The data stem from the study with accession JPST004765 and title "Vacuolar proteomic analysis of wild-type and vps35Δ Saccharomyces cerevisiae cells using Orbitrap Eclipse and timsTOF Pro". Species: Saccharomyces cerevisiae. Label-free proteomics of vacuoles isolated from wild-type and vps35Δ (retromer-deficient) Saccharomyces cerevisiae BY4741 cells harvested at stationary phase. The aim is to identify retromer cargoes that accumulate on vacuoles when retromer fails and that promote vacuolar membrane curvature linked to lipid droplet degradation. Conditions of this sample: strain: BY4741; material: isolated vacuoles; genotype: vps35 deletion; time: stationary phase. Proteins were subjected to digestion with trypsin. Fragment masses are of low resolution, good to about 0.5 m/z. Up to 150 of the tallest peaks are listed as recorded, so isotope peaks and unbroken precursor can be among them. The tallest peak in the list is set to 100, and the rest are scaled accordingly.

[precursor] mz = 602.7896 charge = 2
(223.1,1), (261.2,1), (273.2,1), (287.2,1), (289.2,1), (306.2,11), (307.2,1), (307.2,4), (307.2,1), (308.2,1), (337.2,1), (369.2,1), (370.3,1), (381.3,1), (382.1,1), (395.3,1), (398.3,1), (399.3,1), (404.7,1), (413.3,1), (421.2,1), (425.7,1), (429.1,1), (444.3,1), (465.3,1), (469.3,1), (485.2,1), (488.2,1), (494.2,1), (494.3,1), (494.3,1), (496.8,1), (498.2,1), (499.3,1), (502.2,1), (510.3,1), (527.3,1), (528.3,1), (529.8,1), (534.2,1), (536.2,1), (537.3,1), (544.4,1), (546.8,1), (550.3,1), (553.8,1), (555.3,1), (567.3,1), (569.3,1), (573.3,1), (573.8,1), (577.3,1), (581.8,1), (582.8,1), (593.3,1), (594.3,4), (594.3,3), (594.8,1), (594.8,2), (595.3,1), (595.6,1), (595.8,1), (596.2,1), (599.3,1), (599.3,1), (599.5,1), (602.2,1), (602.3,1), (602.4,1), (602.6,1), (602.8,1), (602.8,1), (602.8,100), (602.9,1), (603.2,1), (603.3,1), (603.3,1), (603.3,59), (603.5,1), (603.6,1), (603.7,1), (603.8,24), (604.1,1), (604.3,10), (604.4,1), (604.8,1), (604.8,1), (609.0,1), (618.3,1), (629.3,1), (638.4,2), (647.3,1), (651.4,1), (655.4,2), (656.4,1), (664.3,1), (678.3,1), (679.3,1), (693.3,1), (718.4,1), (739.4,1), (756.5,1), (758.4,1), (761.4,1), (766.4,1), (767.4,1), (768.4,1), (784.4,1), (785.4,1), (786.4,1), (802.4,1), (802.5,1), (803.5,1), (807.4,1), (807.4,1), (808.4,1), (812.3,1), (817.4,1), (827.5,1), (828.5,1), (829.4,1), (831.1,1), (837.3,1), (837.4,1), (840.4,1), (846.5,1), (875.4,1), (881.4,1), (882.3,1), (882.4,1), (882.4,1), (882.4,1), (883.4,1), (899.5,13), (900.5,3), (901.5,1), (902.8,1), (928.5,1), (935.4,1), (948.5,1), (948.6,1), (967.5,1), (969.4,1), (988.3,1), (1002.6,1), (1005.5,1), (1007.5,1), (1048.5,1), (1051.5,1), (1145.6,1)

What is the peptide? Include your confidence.
RLQEQEDMR
Conf.: 0.99
Competing matches: none found

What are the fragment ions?
ion	m/z
y(2)	306.2
y(3)	421.2
y(4)	550.3
y(5)	678.3
y(6)	807.4
y(7)	935.4
y(8)	1048.5
b(3)	398.3
b(4)	527.3
b(5)	655.4
b(6)	784.4
b(7)	899.5
y(2)-NH3	289.2
b(3)-NH3	381.3
b(4)-NH3	510.3
b(5)-NH3	638.4
b(6)-H2O	766.4
b(6)-NH3	767.4
b(7)-H2O	881.4
b(7)-NH3	882.4
a(3)	370.3
b(5) M+1	656.4
y(5) M+1	679.3
b(6)-NH3 M+1	768.4
b(7) M+1	900.5

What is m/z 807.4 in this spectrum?
The annotation at m/z 807.4 is y(6), which stands for the last 6 residues (EQEDMR), charge 1+.

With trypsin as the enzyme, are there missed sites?
Yes, 1: after R1.